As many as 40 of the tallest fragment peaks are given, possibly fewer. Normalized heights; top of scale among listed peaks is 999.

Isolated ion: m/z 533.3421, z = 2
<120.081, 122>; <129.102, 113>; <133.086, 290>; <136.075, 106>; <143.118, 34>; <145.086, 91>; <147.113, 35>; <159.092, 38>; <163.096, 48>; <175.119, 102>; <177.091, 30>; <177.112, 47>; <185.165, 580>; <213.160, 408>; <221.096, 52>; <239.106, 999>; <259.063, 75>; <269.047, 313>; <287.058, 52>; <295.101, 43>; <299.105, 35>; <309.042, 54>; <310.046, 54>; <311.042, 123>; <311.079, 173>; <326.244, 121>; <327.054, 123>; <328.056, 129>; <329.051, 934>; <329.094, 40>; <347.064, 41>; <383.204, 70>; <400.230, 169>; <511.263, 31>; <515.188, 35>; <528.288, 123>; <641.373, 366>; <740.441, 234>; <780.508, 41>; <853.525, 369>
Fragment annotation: 175.119 is y1, 400.230 is y3, 528.288 is y4, 641.373 is y5, 740.441 is y6, 853.525 is y7, 213.160 is b2, 326.244 is b3, 383.204 is y3-NH3, 511.263 is y4-NH3, 185.165 is a2
Rank 1: LVLVLQPQR, probability 99%
Modifications: none
Molecular formula: C49H88N14O12
Theoretical neutral mass: 1064.6706 Da
Precursor mass error: -0.9 ppm
Backbone bonds with an ion: 6 of 8
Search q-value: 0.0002
Observed mass: 1064.670 Da
Specificity: one end was not made by the enzyme

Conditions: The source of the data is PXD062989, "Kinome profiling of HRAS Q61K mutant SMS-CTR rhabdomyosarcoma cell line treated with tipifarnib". The sample was sourced from Homo sapiens. Sample details: strain: SMS-CTR; material: rhabdomyosarcoma cell line; genotype: HRAS Q61K mutant; extract: multiplexed kinase inhibitor bead enrichment. Protease for the digest: trypsin. For these measurements the instrument was Q Exactive HF and fragmentation was done by HCD.